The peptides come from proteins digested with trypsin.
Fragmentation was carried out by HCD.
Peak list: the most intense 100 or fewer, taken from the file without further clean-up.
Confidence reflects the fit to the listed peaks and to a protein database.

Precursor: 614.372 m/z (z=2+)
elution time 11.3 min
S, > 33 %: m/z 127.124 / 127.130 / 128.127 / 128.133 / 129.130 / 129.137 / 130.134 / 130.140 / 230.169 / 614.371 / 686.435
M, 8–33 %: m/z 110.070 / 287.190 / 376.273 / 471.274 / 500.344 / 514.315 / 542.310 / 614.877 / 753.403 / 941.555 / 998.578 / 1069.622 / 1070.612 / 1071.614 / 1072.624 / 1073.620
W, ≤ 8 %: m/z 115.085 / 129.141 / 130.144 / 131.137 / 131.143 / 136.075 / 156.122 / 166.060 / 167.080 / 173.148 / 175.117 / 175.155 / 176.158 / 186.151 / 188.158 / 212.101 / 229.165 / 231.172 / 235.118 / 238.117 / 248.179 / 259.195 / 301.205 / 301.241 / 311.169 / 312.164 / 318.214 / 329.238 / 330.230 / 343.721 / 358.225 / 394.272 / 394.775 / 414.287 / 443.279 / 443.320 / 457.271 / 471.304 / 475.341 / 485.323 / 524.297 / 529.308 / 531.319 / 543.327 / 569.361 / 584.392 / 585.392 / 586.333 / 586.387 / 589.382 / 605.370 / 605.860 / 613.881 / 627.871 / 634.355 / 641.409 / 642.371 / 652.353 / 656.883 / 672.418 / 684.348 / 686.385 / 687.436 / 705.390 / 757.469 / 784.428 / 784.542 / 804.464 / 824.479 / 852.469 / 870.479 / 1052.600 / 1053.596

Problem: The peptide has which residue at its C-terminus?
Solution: Residue: lysine (K).

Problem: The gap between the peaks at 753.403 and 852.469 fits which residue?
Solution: They sit 99.066 apart, and that matches valine (V) (residue mass 99.068).

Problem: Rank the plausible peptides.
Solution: [TMT6plex]-GPSAPNVK[TMT6plex] (confidence 99%)

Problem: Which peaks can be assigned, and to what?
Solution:
614.371  p²⁺
128.127  tag reporter
230.169  whole tag
130.140  tag reporter
130.134  tag reporter
129.137  tag reporter
129.130  tag reporter
128.133  tag reporter
127.130  tag reporter
127.124  tag reporter
686.435  y4
376.273  y1
542.310  b4
514.315  a4
471.274  b3
287.190  b1
941.555  y7
753.403  b6
614.877  p²⁺+i
475.341  y2
824.479  a7
231.172  whole tag+i
757.469  y5
852.469  b7
589.382  y3
443.279  a3
259.195  a1
605.860  p-NH3²⁺
131.143  tag reporter
524.297  b4-H2O
130.144  tag reporter
343.721  y4²⁺
687.436  y4+i
131.137  tag reporter
129.141  tag reporter
311.169  int PNV
605.370  p-H2O²⁺
Likely also present: [TMT6plex]-TTTTAVHVQPAQK[TMT6plex] [z=3] - b4 634.355, y4 672.418, b5 705.390, b6 804.464